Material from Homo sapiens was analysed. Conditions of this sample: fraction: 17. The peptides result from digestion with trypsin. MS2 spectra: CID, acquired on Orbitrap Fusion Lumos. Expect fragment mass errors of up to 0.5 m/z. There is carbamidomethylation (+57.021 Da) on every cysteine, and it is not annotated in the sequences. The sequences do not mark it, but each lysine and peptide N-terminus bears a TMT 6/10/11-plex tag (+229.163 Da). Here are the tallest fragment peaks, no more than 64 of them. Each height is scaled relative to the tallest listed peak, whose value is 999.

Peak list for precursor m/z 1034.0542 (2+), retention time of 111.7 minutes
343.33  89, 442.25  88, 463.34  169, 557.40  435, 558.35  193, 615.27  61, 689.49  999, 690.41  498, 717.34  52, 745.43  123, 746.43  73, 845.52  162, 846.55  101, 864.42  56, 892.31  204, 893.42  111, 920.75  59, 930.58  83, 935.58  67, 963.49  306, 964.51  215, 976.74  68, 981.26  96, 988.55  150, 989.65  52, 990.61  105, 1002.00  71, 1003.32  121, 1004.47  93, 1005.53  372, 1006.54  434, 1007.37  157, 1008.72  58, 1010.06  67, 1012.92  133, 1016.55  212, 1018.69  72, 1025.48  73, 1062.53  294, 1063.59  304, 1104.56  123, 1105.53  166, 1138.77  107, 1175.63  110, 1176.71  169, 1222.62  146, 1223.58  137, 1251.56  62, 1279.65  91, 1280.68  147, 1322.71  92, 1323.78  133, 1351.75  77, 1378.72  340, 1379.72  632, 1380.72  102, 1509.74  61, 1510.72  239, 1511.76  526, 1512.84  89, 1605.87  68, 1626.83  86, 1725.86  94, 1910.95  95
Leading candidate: IVDGMFAVCGVPESK - secure
Modifications: only the fixed ones; Error: -0.4 ppm; Bond coverage: 11 of 14; Species: Homo sapiens; Residues the ladder does not order: G4-M5, P12-E13, S14-K15
Matched peaks: 343.33 = b1; 442.25 = b2; 463.34 = y2; 557.40 = b3; 558.35 = b3+i; 689.49 = y4; 690.41 = y4+i; 717.34 = a5; 745.43 = b5; 746.43 = b5+i; 845.52 = y6; 846.55 = y6+i; 864.42 = a6; 935.58 = a7; 963.49 = b7; 964.51 = b7+i; 988.55 = y7-NH3; 989.65 = y7-NH3+i; 1005.53 = y7; 1062.53 = b8; 1104.56 = y8; 1175.63 = y9; 1222.62 = b9; 1223.58 = b9+i; 1251.56 = a10; 1279.65 = b10; 1322.71 = y10; 1378.72 = b11; 1510.72 = y12